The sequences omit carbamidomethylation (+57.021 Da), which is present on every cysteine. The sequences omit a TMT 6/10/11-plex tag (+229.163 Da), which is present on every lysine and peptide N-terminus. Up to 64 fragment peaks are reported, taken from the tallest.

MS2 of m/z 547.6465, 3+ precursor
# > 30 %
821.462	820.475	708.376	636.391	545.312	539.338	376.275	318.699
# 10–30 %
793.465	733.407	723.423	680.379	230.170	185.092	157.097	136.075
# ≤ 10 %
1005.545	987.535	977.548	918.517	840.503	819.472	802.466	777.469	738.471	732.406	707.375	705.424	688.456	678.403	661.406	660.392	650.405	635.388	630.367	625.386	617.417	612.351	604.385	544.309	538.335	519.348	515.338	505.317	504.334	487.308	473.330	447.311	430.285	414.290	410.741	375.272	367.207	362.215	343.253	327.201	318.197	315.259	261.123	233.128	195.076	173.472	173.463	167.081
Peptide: LSDYLPSPYK, probability 99%
Monoisotopic mass: 1639.9227 Da
Precursor mass error: -3.1 ppm
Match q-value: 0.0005
Protein: quinol--cytochrome-c reductase (CTHT_0059510, G0SES2)
Residues: 161-170
Measured neutral mass: 1639.918 Da
Assignments: Imm-Y 136.075; internal PS-CO 157.097; internal PS-H2O 167.081; internal PS 185.092; intact tag 230.170; internal PY-CO 233.128; internal PY 261.123; a1 315.259; y3++ 318.699; b1 343.253; y4++ 362.215; y1 376.275; y5++ 410.741; b2 430.285; y2 539.338; b3 545.312; y3 636.391; a4 680.379; b4 708.376; y4 723.423; a5 793.465; y5-H2O 802.466; y5 820.475; b5 821.462; b6 918.517; a7 977.548; b7-H2O 987.535; b7 1005.545

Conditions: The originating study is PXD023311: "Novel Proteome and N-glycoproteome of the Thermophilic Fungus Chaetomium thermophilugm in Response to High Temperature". Species: Thermochaetoides thermophila. Experimental condition: strain: CGMCC 3.17990; material: mycelium; medium: CCM medium; time: 3 days growth; temperature: 30, 50 and 55 °C mixed in one TMT set; fraction: 16. Cleavage enzyme: trypsin. Instrument used: Q Exactive Plus. Fragmentation used: HCD.